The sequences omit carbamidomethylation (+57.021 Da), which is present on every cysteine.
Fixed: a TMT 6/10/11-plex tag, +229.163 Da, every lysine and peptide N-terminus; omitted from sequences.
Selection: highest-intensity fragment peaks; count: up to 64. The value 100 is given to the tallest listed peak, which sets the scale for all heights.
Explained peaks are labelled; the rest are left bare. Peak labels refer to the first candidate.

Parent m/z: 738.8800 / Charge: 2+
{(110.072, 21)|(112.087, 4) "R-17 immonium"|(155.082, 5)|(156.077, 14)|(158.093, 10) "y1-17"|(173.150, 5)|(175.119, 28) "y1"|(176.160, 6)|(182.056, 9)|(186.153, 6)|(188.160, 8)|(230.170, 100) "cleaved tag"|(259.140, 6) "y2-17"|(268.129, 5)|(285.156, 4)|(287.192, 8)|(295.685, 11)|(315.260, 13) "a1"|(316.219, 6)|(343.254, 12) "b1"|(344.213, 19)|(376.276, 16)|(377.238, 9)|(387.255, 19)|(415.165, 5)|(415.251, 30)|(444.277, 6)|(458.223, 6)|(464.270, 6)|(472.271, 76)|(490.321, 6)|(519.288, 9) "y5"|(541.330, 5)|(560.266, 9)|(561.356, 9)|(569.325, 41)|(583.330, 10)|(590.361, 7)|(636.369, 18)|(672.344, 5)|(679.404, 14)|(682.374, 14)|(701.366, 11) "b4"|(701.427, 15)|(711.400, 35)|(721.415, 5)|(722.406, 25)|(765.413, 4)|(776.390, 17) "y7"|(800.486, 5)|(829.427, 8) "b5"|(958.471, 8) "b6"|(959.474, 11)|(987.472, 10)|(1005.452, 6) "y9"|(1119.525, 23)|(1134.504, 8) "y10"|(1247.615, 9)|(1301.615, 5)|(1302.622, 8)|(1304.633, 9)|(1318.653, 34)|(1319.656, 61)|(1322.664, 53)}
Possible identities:
#1 IENDQEATATR | probable, 90%
Modifications: only the fixed ones | Elemental formula: C57[13C]4H102N17[15N]O24 | Theoretical neutral mass: 1475.7419 Da | Error: +2.4 ppm | Intensity explained: 24% | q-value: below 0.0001 | Taxon: Mus musculus | Measured neutral mass: 1475.745 Da | Order not fixed by the main ion series: N3-D4, A7-T10

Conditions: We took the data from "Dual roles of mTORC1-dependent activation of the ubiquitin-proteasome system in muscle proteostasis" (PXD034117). Sampled organism(s): Mus musculus. Conditions of this sample: material: skeletal muscle. Digest: trypsin. Spectra from Q Exactive HF.